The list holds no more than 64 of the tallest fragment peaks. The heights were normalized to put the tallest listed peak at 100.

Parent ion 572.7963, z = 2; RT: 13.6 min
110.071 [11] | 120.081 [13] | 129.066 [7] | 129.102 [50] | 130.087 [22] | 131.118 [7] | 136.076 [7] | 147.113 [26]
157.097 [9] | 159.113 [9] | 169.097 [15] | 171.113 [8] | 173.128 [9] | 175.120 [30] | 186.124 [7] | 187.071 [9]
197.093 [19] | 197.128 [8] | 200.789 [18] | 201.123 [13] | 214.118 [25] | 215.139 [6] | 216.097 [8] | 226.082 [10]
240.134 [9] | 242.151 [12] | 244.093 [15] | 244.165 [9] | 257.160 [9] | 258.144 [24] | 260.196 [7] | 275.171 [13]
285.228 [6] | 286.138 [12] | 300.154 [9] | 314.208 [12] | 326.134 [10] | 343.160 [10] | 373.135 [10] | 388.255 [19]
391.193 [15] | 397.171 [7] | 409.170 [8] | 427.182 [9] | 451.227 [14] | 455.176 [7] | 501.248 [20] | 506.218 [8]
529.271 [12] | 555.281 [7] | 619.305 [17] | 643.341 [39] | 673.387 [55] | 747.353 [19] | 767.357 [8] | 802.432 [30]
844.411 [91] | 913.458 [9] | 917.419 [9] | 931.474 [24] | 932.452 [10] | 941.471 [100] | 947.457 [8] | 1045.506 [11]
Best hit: VNEEVGELQK, probability 0.99
PTMs: none
Formula: C48H81N13O19
Calculated monoisotopic mass: 1143.5772 Da
Precursor error: +0.8 ppm
Backbone bonds with an ion: 7 of 9
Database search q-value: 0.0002
Protein match: Tropomyosin-1 (408414, A0A7M7GLV1)
Species: Apis mellifera
Fragment annotation: 129.102 -> y1-H2O, 130.087 -> y1-NH3, 147.113 -> y1, 186.124 -> a2, 197.093 -> b2-NH3, 214.118 -> b2, 257.160 -> y2-H2O, 258.144 -> y2-NH3, 275.171 -> y2, 286.138 -> EVG internal, 300.154 -> GEL internal, 326.134 -> b3-NH3, 343.160 -> b3, 373.135 -> NEE internal, 388.255 -> y3, 455.176 -> b4-NH3, 673.387 -> y6, 802.432 -> y7, 913.458 -> y8-H2O, 931.474 -> y8, 1045.506 -> y9

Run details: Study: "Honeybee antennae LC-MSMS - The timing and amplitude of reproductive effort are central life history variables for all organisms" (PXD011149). In terms of species, the sample is from Apis mellifera. The protease here was trypsin. Instrument = Q Exactive.